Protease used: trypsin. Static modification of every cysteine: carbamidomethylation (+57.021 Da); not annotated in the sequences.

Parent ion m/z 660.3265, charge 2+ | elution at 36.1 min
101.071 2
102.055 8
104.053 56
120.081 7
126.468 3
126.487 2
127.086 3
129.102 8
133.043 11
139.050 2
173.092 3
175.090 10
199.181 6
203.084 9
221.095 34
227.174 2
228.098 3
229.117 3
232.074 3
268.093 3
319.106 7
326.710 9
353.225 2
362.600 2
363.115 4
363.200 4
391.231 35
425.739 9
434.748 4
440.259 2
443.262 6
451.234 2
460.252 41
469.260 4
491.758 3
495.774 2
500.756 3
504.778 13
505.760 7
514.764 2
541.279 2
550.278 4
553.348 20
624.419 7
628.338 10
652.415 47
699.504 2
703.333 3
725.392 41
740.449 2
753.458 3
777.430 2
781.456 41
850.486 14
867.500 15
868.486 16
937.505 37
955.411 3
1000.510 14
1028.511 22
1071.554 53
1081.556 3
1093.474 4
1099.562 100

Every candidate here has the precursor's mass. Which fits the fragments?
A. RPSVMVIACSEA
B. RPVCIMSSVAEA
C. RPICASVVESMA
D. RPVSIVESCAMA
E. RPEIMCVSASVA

Choose D, RPVSIVESCAMA. Count of matched b and y ions: 1 for A, 1 for B, 3 for C, 14 for D and 0 for E.

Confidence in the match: confident
Interpreted peaks: y2 +MA (221.095), b3 +RPV (353.225), b4 +S (440.259), b5 +I (553.348), b6 +V (652.415), b6(2+) (326.710), b7 +E (781.456), b7(2+) (391.231), b8 +S (868.486), b8(2+) (434.748), b9 +C (1028.511), b9(2+) (514.764), b10 +A (1099.562), b10(2+) (550.278), y2-18 (203.084), b8-18 (850.486), b8-18(2+) (425.739), b9-18(2+) (505.760), b10-18 (1081.556), b10-18(2+) (541.279), a6 (624.419), a7 (753.458), a10 (1071.554), int(VE) (229.117), int(CA) (232.074), int(SCA) (319.106), int(CAM) (363.115), immonium E (102.055), immonium M (104.053), immonium C(cam) (133.043)